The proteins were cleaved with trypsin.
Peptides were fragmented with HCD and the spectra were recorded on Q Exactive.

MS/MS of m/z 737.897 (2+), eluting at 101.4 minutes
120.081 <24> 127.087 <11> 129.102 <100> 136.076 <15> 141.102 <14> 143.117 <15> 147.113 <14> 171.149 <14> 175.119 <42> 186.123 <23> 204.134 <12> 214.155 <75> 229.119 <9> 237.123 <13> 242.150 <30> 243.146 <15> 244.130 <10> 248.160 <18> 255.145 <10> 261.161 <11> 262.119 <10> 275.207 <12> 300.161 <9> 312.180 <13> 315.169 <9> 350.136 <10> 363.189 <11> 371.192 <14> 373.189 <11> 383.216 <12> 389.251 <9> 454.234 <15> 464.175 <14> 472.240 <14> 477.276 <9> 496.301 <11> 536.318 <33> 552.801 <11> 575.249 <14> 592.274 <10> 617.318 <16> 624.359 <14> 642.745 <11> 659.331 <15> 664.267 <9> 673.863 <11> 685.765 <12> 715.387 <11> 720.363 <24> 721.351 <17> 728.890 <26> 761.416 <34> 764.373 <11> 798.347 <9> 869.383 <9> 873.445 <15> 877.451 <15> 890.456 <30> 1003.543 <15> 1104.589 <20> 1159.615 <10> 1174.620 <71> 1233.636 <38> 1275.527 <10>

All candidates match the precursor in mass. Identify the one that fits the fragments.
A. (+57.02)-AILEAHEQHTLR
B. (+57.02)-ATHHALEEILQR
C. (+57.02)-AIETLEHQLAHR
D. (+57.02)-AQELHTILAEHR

Selected: C, (+57.02)-AIETLEHQLAHR. Matched b and y ions: 6 for A, 2 for B, 16 for C and 3 for D.

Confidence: 85%
Ions assigned: 175.119 y1, 312.180 y2, 383.216 y3, 496.301 y4, 624.359 y5, 761.416 y6, 890.456 y7, 1003.543 y8, 1104.589 y9, 552.801 y9(2+), 1233.636 y10, 617.318 y10(2+), 673.863 y11(2+), 242.150 b2, 371.192 b3, 472.240 b4, 454.234 b4-H2O, 214.155 a2, 728.890 precursor-H2O(2+)